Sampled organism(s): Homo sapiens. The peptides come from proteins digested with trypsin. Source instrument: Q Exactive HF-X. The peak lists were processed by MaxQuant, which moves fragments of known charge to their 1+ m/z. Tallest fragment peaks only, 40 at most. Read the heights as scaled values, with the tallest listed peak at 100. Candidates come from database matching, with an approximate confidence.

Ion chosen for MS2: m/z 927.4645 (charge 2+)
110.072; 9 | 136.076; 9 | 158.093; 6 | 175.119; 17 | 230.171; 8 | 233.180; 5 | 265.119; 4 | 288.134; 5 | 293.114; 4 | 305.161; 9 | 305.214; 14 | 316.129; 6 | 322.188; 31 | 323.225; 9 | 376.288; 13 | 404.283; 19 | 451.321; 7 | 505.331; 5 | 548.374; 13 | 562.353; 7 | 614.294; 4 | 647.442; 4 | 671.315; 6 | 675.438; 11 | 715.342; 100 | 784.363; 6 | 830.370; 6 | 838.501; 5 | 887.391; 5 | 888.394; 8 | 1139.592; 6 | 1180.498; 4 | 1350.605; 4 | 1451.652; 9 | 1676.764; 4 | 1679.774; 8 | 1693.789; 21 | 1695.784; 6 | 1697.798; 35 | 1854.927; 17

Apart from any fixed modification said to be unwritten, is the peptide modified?
Yes, as follows: a TMTpro tag on the N-terminus and deamidation on N8.

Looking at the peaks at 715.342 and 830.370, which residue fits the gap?
The distance between the peaks is 115.028, which fits the residue mass of asparagine (N) with deamidation, 115.027.

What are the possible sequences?
(+304.21)-VTGLYEGN(+0.98)TYEFR
Certainty: 99%
Close rivals: none

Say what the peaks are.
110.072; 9 unknown | 136.076; 9 imm Y | 158.093; 6 y1-NH3 | 175.119; 17 y1 | 230.171; 8 unknown | 233.180; 5 unknown | 265.119; 4 internal TY | 288.134; 5 unknown | 293.114; 4 internal YE | 305.161; 9 y2-NH3 | 305.214; 14 tag ion | 316.129; 6 unknown | 322.188; 31 y2 | 323.225; 9 unknown | 376.288; 13 a1 | 404.283; 19 b1 | 451.321; 7 unknown | 505.331; 5 b2 | 548.374; 13 unknown | 562.353; 7 b3 | 614.294; 4 y4 | 647.442; 4 a4 | 671.315; 6 unknown | 675.438; 11 b4 | 715.342; 100 y5 | 784.363; 6 unknown | 830.370; 6 y6 | 838.501; 5 b5 | 887.391; 5 y7 | 888.394; 8 unknown | 1139.592; 6 b8 | 1180.498; 4 unknown | 1350.605; 4 unknown | 1451.652; 9 unknown | 1676.764; 4 unknown | 1679.774; 8 unknown | 1693.789; 21 unknown | 1695.784; 6 unknown | 1697.798; 35 unknown | 1854.927; 17 unknown

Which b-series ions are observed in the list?
b1, b2, b3, b4, b5 and b8.

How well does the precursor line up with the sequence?
The expected m/z is 927.4657, making the error -1.3 ppm.

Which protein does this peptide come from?
Titin (TTN, Q8WZ42), residues 18691 to 18703.